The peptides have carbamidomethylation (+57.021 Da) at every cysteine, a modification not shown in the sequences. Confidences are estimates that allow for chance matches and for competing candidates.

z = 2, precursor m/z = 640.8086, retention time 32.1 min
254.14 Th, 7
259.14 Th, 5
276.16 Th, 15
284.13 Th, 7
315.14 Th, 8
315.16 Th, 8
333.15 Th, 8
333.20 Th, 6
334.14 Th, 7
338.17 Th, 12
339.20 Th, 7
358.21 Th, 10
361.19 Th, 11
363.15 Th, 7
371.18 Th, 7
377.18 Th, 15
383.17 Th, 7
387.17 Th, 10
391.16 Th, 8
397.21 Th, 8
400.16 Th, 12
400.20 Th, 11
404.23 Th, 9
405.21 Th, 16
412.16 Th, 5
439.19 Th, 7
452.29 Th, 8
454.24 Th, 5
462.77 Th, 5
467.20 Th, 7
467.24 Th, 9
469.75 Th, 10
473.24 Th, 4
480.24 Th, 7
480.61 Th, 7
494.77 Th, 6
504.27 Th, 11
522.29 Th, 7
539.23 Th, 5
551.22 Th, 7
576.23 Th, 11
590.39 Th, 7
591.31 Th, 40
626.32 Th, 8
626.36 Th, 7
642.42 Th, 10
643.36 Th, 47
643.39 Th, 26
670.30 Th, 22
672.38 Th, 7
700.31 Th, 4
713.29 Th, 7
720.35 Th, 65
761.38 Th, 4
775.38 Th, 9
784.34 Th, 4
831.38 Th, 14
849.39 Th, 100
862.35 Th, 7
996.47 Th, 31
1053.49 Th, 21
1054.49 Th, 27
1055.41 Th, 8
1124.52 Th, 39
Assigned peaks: y2 (276.16) | y3 (405.21) | y4 (504.27) | y5 (591.31) | y6 (720.35) | y7 (849.39) | y8 (996.47) | y9 (1053.49) | y10 (1124.52) | y2-NH3 (259.14) | y7-H2O (831.38) | internal-GFE (334.14) | y9 13C (1054.49)
Best match: GVAGFEESVETR
Confidence: near certain, 99%
Mods: none
Elemental formula: C54H85N15O21
Mass error: -1.4 ppm
Explained intensity: 46%
Bond coverage: 9 of 11
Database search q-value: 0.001
Peptide ends: one end was not made by the enzyme

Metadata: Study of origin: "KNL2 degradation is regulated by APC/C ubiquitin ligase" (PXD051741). Source species: Arabidopsis thaliana. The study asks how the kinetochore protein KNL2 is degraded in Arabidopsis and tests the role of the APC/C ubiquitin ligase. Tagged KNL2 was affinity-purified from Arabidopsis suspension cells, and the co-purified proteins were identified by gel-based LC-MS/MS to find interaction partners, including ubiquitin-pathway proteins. The digestion used trypsin. Tandem mass spectra were obtained on maXis.